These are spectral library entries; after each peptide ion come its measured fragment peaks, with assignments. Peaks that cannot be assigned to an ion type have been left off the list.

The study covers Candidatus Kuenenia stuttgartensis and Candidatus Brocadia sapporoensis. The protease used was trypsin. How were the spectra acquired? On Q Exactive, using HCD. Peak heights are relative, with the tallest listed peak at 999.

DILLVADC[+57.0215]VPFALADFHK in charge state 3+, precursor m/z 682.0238
120.081	43	immonium F
133.043	103	immonium C(cam)
171.112	49	int(VA)
185.164	96	int(LV-CO)
187.071	41	int(AD)
199.180	154	int(IL-CO)
201.123	999	a2
213.159	76	int(LV)
217.133	92	int(PF-CO)
227.175	147	int(IL)
229.118	685	b2
245.128	70	int(PF)
266.160	70	y2-H2O
276.064	113	int(DC[+57.0215])
284.171	89	y2
285.134	75	int(FH)
316.164	102	int(PFA)
342.201	396	b3
347.101	203	int(ADC[+57.0215])
431.239	99	y3
446.169	77	int(VADC[+57.0215])
455.285	86	b4
546.266	56	y4
615.312	64	int(PFALAD)
617.303	77	y5
730.386	57	y6
801.423	75	y7
948.491	40	y8
1027.532	53	y9-H2O
1045.543	531	y9
1144.611	44	y10
ID confidence: 99%